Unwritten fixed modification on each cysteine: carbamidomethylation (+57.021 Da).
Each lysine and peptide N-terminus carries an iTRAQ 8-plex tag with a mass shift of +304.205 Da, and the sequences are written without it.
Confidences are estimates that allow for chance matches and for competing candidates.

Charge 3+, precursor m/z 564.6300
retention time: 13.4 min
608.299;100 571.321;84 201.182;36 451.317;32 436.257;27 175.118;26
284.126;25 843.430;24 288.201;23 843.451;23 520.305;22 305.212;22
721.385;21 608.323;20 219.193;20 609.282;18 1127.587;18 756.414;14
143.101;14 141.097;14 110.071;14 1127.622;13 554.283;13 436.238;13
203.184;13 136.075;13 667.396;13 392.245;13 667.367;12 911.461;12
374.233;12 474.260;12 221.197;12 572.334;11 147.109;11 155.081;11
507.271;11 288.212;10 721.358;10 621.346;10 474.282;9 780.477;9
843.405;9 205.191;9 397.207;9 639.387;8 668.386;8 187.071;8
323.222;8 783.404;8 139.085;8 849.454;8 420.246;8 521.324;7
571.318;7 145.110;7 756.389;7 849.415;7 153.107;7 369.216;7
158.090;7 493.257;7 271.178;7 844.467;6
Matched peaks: 158.090 [y1-NH3] | 175.118 [y1] | 271.178 [y2-NH3] | 288.201 [y2] | 305.212 [whole tag] | 397.207 [PGEI internal] | 436.257 [b1] | 474.260 [y4] | 554.283 [y5-NH3] | 571.321 [y5] | 608.299 [b3] | 721.385 [b4] | 756.389 [y7] | 843.430 [y8] | 849.454 [b5]
First choice: MGDLQSGQPGEIR [0.99]
Molecular formula: C63[13C]7H118N21[15N]O24S
Calculated mass: 1690.8615 Da
Error: +3.9 ppm
Bond coverage: 9 of 12
Measured neutral mass: 1690.868 Da
Residues whose order the peaks leave open: G2-D3, G7-Q8, G10-E11

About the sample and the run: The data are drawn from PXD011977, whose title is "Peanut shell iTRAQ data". The sample originates from Arachis hypogaea. Sample details: run type: fraction series; material: shell; extract: high-pH reversed-phase peptide fraction; itraq channels: mixed treatment conditions. Enzyme used for proteolysis: trypsin. What were the spectra measured on? TripleTOF 5600.